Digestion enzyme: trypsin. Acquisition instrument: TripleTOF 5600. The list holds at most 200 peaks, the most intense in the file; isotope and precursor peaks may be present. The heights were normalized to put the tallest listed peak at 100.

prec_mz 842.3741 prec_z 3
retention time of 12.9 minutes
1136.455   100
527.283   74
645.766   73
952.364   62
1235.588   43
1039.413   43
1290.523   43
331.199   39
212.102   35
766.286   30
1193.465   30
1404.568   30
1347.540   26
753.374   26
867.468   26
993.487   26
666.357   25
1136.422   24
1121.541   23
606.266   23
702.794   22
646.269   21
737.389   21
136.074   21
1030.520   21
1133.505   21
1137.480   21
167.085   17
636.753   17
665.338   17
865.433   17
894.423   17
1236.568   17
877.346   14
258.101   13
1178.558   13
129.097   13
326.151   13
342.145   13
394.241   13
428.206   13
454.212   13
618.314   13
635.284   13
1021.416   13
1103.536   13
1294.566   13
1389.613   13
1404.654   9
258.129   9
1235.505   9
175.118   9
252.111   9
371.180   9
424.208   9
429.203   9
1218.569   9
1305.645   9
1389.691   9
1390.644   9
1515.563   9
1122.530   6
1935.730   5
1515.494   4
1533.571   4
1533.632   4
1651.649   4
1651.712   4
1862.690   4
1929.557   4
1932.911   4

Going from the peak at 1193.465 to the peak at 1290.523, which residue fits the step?
Gap: 97.058 | Match: proline (P) | Residue mass: 97.053

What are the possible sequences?
MKPC[+57.0215]LTYVQGGPGPSGEC[+57.0215]C[+57.0215]N[+0.9840]GVR
Assignment confidence: strong, 90%

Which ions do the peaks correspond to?
ion	m/z
Y immonium	136.07
y1	175.12
internal GGP	212.10
y4-NH3	429.20
y5	606.27
internal PC[+57.0215]LTY	635.28
y12-H2O++	636.75
y12++	645.77
y12++ 13C	646.27
y14++	702.79
y6	766.29
y7-H2O	877.35
b7	894.42
y8	952.36
b8	993.49
y9	1039.41
b9-H2O	1103.54
b9	1121.54
y21++	1133.51
y10	1136.46
b10	1178.56
y11	1193.47
b11-NH3	1218.57
b11	1235.59
y12	1290.52
y13	1347.54
b13	1389.69
y14	1404.57

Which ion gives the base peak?
What appears at m/z 1136.455 is y10, namely the last 10 residues (PSGECCNGVR), charge 1+.

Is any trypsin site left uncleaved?
It has none.

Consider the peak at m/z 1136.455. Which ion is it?
Peak m/z 1136.455 -> y10: the last 10 residues (PSGECCNGVR), charge 1+.

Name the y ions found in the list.
y1, y5, y6, y8, y9, y10, y11, y12, y13, y14 and y21.